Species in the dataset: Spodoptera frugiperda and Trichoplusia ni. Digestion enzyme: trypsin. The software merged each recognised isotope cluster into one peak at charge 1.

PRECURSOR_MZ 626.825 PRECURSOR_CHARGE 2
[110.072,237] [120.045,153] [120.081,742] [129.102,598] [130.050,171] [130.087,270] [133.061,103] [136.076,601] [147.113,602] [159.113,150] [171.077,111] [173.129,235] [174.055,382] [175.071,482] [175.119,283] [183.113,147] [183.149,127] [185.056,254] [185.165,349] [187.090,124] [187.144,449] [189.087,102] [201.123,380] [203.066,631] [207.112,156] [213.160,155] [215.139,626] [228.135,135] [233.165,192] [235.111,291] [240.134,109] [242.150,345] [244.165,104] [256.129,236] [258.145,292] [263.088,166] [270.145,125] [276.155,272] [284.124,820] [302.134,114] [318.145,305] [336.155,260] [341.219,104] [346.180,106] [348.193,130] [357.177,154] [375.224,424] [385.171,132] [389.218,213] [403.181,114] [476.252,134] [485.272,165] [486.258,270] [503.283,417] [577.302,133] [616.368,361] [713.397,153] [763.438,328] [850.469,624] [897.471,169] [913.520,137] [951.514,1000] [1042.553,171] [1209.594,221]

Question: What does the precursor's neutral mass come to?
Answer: M = (m/z − 1.00728) × 2 = 1251.635 Da.

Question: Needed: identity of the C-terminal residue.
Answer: Lysine, i.e. K.

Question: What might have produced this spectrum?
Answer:
1. DSVTSFIQVEK: near certain, 99%

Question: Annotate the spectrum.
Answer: 120.08 -> Imm-F, 129.10 -> y1-H2O, 130.09 -> y1-NH3, 147.11 -> y1, 171.08 -> TS-H2O internal, 173.13 -> VT-CO internal, 175.07 -> a2, 183.11 -> VT-H2O internal, 185.06 -> b2-H2O, 189.09 -> TS internal, 201.12 -> VT internal, 203.07 -> b2, 228.14 -> QV internal, 242.15 -> IQ internal, 258.15 -> y2-H2O, 276.16 -> y2, 284.12 -> b3-H2O, 302.13 -> b3, 318.15 -> TSF-H2O internal, 336.16 -> TSF internal, 341.22 -> IQV internal, 348.19 -> SFI internal, 357.18 -> QVE internal, 375.22 -> y3, 385.17 -> b4-H2O, 389.22 -> FIQ internal, 403.18 -> b4, 476.25 -> SFIQ internal, 485.27 -> y4-H2O, 486.26 -> y4-NH3, 503.28 -> y4, 616.37 -> y5, 763.44 -> y6, 850.47 -> y7, 951.51 -> y8

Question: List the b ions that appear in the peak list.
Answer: b2, b3 and b4.

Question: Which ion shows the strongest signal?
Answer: m/z 951.514 corresponds to y8, i.e. the last 8 residues (TSFIQVEK), charge 1+.